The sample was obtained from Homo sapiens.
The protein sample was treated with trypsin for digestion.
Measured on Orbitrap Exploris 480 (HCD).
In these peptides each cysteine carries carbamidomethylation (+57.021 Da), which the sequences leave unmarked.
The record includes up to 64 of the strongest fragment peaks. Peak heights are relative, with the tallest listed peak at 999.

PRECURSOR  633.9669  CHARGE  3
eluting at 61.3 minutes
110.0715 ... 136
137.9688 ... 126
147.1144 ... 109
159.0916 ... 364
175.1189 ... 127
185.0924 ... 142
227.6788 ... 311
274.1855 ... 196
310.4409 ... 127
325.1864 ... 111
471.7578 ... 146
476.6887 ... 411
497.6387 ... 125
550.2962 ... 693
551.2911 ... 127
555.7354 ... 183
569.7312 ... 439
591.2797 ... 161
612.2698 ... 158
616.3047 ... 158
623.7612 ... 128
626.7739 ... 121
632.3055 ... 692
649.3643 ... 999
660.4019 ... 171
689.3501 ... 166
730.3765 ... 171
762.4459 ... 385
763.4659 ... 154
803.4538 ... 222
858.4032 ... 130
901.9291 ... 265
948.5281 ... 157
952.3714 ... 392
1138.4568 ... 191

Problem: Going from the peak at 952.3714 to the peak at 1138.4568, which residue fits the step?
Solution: Delta = 186.0854; match: tryptophan (W) (residue mass 186.0793).

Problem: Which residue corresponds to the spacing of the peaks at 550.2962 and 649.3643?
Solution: Taking the difference yields 99.0681, in agreement with valine (V), residue mass 99.0684.

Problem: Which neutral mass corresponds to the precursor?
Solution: The expression (m/z − 1.00728) × 3 evaluates to 1898.879 Da.

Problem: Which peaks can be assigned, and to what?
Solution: y1 +R 175.1189, y2 +V 274.1855, y4 +FE 550.2962, y5 +V 649.3643, y5^2+ 325.1864, y6 +L 762.4459, y7 +W 948.5281, y15^2+ 858.4032, y16^2+ +S 901.9291, b2 +PS 185.0924, b10 952.3714, b10^2+ 476.6887, b11 +W 1138.4568, b11^2+ 569.7312, imm. H 110.0715, imm. W 159.0916

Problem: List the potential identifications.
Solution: PSGANHGESDWLVFEVR - 0.99